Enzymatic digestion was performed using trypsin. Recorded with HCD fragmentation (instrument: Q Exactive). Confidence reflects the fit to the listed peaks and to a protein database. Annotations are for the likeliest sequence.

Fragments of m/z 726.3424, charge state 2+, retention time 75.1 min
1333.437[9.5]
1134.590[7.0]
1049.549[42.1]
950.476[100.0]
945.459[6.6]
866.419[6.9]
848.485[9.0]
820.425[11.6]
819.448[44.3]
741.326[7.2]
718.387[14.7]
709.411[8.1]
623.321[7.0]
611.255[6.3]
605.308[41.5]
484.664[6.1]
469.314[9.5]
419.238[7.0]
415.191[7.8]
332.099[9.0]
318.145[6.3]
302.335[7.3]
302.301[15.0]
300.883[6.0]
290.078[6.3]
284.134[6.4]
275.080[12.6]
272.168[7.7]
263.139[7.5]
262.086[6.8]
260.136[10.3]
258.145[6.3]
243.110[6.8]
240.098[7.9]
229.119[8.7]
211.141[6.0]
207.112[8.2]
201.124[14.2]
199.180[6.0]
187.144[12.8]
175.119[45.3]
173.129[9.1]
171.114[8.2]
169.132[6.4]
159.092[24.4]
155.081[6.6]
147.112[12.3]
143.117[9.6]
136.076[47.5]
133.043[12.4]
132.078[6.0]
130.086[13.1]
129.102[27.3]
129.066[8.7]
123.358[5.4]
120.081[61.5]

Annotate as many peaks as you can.
y1 = 175.119, y3 = 419.238, y5 = 605.308, y6 = 718.387, y7 = 819.448, y8 = 950.476, y9 = 1049.549, b2 = 129.066, b4 = 243.110, internal GGC(+57.02) = 275.080, immonium C(cam) = 133.043

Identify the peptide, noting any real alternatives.
AGGGC(+57.02)VMTIGEMLR
P(correct): 99%

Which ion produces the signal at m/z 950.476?
Ion: y8. m/z: 950.476. Corresponds to the last 8 residues (MTIGEMLR), charge 1+.

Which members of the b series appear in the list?
b2 and b4.

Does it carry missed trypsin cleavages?
Missed sites: 0.